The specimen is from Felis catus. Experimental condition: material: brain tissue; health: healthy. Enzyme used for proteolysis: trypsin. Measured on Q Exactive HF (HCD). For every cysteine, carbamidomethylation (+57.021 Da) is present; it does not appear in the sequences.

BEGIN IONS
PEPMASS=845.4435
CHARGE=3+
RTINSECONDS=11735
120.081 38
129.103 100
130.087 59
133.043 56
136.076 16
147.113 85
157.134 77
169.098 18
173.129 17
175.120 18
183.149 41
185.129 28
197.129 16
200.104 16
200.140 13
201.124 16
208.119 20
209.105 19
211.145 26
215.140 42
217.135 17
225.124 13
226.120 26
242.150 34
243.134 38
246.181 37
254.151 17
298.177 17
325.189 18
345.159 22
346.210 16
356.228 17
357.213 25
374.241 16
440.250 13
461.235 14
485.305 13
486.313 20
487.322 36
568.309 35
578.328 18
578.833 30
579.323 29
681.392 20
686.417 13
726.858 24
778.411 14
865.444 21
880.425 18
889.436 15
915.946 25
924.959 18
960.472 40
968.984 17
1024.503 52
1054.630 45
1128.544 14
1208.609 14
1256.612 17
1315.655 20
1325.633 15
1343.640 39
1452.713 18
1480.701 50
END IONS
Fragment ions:
* 147.113 = y1 +K
* 246.181 = y2 +V
* 374.241 = y3 +Q
* 487.322 = y4 +I
* 686.417 = y6 +AQ
* 1054.630 = y10
* 185.129 = b2 +AL
* 345.159 = b3 +C
* 1128.544 = b10
* 1256.612 = b11 +Q
* 1343.640 = b12 +S
* 1480.701 = b13 +H
* 889.436 = b16++ +PLS
* 924.959 = b17++ +A
* 960.472 = b18++ +A
* 1024.503 = b19++ +Q
* 129.103 = y1-H2O
* 130.087 = y1-NH3
* 356.228 = y3-H2O
* 357.213 = y3-NH3
* 1325.633 = b12-H2O
* 880.425 = b16-H2O++
* 915.946 = b17-H2O++
* 157.134 = a2
* 173.129 = internal LS-CO
* 183.149 = internal PL-CO
* 200.104 = internal AQ
* 201.124 = internal LS
* 211.145 = internal PL
* 242.150 = internal LQ
* 298.177 = internal PLS
* 440.250 = internal PLSAA
* 568.309 = internal PLSAAQ
* 133.043 = imm. C(cam)
Peptide call: ALCAEADRLQQSHPLSAAQIQVK
Confidence: 99%
Modifications: only the fixed ones | Elemental formula: C107H180N34O35S | Calculated mass: 2533.3071 Da | Precursor error: +0.6 ppm | Matched intensity: 65% | Bonds covered: 13 of 22 | Species: Felis catus | Order not fixed by the main ion series: A1-L2, A4-Q10, P14-S16